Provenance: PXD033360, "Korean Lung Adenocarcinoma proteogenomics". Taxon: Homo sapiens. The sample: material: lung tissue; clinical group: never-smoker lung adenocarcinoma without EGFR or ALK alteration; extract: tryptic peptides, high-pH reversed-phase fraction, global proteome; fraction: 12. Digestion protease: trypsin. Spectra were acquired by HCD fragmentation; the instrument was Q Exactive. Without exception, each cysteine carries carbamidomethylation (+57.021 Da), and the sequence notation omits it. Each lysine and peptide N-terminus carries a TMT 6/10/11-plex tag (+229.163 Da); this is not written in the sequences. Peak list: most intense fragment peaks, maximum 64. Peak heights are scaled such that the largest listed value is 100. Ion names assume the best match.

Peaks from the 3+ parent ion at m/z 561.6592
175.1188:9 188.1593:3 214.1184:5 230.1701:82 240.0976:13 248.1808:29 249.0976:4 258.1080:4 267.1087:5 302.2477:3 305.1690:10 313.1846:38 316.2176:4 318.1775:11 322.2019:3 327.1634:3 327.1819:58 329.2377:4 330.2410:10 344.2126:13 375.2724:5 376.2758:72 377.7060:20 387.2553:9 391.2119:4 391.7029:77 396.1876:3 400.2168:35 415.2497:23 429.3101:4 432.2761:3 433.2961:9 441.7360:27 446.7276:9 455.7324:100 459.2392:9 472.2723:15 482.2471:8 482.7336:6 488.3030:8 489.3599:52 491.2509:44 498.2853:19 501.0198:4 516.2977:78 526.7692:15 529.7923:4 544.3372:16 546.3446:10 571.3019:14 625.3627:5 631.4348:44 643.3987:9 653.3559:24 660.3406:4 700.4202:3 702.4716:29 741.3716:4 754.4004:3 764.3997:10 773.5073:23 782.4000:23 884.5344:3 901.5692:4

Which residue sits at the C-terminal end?
That is lysine (K).

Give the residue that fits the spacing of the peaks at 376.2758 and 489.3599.
It works out to 113.0841, which fits leucine or isoleucine (L/I) (residue mass 113.0841).

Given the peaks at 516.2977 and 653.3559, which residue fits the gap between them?
With a residue mass of 137.0589, histidine (H) matches the gap of 137.0582.

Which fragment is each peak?
m/z 376.28: y1
m/z 489.36: y2
m/z 631.43: y4
m/z 316.22: y4(2+)
m/z 702.47: y5
m/z 773.51: y6
m/z 387.26: y6(2+)
m/z 901.57: y7
m/z 344.21: b1
m/z 415.25: b2
m/z 516.30: b3
m/z 653.36: b4
m/z 327.18: b4(2+)
m/z 782.40: b5
m/z 391.70: b5(2+)
m/z 455.73: b6(2+)
m/z 491.25: b7(2+)
m/z 526.77: b8(2+)
m/z 884.53: y7-NH3
m/z 498.29: b3-H2O
m/z 318.18: b4-H2O(2+)
m/z 446.73: b6-H2O(2+)
m/z 482.25: b7-H2O(2+)
m/z 482.73: b7-NH3(2+)
m/z 488.30: a3
m/z 625.36: a4
m/z 754.40: a5
m/z 214.12: internal AAA
m/z 240.10: internal EQ-H2O
m/z 249.10: internal HE-H2O
m/z 258.11: internal EQ
m/z 267.11: internal HE
m/z 230.17: whole tag

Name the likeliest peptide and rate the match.
  NATHEQAAAALK - 99%

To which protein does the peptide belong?
Disks large homolog 3 (DLG3, Q92796), residues 442 to 453.

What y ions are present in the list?
y1, y2, y4, y5, y6 and y7.

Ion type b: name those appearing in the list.
b1, b2, b3, b4, b5, b6, b7 and b8.